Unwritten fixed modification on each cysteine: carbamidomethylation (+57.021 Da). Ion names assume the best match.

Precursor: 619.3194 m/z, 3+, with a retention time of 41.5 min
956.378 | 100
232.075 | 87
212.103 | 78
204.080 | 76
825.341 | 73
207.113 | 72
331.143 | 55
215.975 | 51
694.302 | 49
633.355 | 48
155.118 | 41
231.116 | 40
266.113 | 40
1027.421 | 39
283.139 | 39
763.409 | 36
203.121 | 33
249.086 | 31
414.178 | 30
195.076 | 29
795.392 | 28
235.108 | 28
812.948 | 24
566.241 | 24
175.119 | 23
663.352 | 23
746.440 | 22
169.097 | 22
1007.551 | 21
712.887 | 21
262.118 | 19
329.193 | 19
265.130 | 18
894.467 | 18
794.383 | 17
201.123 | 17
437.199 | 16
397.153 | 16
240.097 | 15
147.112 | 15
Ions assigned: b2 232.08, a2 204.08, b3 331.14, y14²⁺ 763.41, b4-H2O 414.18, y15²⁺ 812.95, y1 175.12, y12²⁺ 663.35, y13²⁺ 712.89, y3 329.19
Best match: CAVTVLDNDALAQRPGR
Probability: 0.90
Molecular formula: C76H130N26O26S; Precursor error: -0.4 ppm; Share of listed intensity explained: 27%; Cleavages seen: 6 of 16; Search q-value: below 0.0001; From protein: FRAS1-related extracellular matrix protein 2 (FREM2, F1MFH3); Organism: Bos taurus; Neutral mass: 1854.936 Da; Order taken from the database: C1-A2, L6-R14, P15-G16
Further peaks fit a co-eluting peptide: NPAMMQEMMR/2 at m/z 619.76, with b2 212.10, b3 283.14, y3 437.20, y4 566.24, y5 694.30, y6 825.34, y7 956.38, y8 1027.42

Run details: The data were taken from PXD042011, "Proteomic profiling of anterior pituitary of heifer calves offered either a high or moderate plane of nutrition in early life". Sample source (organism): Bos taurus. Sample conditions: material: anterior pituitary; time: 21 weeks of age. Proteolysis: trypsin. The fragmentation method was HCD, and the measurements were made on Q Exactive HF.